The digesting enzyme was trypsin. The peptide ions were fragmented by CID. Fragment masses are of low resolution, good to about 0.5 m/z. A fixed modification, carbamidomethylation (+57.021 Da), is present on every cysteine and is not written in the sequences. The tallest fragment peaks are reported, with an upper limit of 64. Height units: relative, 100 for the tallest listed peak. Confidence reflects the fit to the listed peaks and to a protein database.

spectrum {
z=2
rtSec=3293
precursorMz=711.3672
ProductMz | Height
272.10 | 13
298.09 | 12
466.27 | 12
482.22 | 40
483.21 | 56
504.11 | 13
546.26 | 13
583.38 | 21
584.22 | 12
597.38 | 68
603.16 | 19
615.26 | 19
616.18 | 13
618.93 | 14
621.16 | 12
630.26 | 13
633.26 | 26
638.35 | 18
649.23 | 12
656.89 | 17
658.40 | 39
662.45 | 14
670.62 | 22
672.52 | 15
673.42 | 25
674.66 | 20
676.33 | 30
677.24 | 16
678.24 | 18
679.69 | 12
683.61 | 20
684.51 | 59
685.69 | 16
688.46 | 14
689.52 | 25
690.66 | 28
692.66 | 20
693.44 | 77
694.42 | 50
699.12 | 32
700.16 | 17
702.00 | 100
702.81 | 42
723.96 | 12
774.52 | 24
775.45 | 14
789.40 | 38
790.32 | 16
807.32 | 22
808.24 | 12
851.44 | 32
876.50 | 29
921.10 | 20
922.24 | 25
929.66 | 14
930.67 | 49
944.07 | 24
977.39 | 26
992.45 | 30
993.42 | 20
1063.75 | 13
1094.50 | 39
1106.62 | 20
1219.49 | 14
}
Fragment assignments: 466.27 -> y3 +QYR, 789.40 -> y6 +PLL, 876.50 -> y7 +S, 977.39 -> y8 +T, 1106.62 -> y9 +E, 546.26 -> b5, 633.26 -> b6 +S, 298.09 -> b3-H2O, 615.26 -> b6-H2O, 702.00 -> precursor-H2O++, 790.32 -> y6 isotope
Peptide matches: {"DTVETSPLLQYR": "99%"}
Elemental formula: C62H100N16O22
Calculated monoisotopic mass: 1420.7198 Da
Precursor error: +0.0 ppm
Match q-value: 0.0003